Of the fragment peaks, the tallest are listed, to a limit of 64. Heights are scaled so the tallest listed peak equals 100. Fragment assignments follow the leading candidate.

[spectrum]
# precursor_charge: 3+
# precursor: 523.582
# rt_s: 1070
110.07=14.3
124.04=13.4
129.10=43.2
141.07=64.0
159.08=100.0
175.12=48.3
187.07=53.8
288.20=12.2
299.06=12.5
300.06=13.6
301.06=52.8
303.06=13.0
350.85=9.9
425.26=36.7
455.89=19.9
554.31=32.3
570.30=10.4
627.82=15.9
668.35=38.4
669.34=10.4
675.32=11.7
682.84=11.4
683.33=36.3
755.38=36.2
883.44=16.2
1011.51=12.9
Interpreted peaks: {"175.12": "y1", "288.20": "y2", "425.26": "y3", "554.31": "y4", "668.35": "y5", "755.38": "y6", "883.44": "y7", "1011.51": "y8", "570.30": "y9++", "627.82": "y10++", "187.07": "b2", "682.84": "y11-H2O++", "683.33": "y11-NH3++", "159.08": "a2", "110.07": "imm. H"}
Suggested sequence: GEQDKQQSNEHLR, probability 90%
Calculated mass: 1567.7339 Da | Bond coverage: 11 of 12 | Measured neutral mass: 1567.724 Da

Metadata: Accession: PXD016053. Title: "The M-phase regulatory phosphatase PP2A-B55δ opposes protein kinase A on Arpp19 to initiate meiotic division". Sample organism: Xenopus laevis. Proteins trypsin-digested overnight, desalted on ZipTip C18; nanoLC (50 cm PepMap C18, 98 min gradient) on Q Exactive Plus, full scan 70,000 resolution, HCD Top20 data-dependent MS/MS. For digestion, trypsin was used. The instrument used was Q Exactive Plus.